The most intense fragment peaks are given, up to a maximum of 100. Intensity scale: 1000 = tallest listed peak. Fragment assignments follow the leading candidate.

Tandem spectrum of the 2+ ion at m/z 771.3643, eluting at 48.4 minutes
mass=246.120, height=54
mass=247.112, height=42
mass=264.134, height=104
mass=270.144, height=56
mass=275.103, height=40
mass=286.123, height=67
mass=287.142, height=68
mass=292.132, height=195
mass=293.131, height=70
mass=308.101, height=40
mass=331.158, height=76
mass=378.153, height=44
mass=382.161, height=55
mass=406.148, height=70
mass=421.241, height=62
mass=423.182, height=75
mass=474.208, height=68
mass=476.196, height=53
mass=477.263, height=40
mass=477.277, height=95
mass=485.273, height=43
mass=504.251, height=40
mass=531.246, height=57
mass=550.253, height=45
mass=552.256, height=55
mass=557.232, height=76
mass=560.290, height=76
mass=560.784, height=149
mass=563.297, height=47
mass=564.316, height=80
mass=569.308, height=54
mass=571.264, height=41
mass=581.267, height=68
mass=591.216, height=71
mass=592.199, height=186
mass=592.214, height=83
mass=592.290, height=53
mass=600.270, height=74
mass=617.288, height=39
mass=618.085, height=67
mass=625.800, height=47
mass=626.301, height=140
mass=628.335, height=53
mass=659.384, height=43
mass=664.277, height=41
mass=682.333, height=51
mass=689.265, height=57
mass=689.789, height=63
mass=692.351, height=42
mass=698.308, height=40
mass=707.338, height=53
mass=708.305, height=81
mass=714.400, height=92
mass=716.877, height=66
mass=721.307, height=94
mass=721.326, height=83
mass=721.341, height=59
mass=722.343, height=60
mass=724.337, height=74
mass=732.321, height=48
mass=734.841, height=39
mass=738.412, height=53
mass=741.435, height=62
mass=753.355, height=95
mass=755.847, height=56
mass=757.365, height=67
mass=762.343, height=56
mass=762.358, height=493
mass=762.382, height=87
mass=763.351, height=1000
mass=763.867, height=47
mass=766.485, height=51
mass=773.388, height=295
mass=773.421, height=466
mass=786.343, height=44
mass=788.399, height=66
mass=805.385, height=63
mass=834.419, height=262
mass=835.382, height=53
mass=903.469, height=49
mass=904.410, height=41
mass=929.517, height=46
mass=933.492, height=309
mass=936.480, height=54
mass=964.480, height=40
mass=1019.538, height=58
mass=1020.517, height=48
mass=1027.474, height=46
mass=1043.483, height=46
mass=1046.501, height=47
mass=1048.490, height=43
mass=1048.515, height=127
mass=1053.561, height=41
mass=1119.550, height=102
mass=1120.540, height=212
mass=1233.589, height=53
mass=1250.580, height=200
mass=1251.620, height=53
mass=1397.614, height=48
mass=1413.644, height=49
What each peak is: 264.134 = a2; 275.103 = b2-NH3; 292.132 = b2; 406.148 = b3-NH3; 476.196 = b4-H2O; 477.263 = y4; 560.290 = y10²⁺; 591.216 = b5-H2O; 592.214 = b5-NH3; 592.290 = y5; 617.288 = y11-NH3²⁺; 625.800 = y11²⁺; 689.789 = b12-NH3²⁺; 698.308 = b12²⁺; 707.338 = y12²⁺; 708.305 = b6; 721.341 = y6; 762.358 = parent-H2O²⁺; 834.419 = y7; 933.492 = y8; 1048.515 = y9; 1119.550 = y10; 1233.589 = y11-NH3; 1250.580 = y11; 1413.644 = y12
Best match: QYMADVLEDSKDK
Chance of being right: 99%
Other contenders: nothing close
Molecular formula: C65H104N16O25S | Intensity explained: 30% | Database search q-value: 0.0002 | Specificity: one end was not made by the enzyme

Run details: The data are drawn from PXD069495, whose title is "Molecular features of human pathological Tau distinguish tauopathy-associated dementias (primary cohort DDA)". Organism(s): Homo sapiens. The proteins had been digested by trypsin. For these measurements the instrument was timsTOF Pro.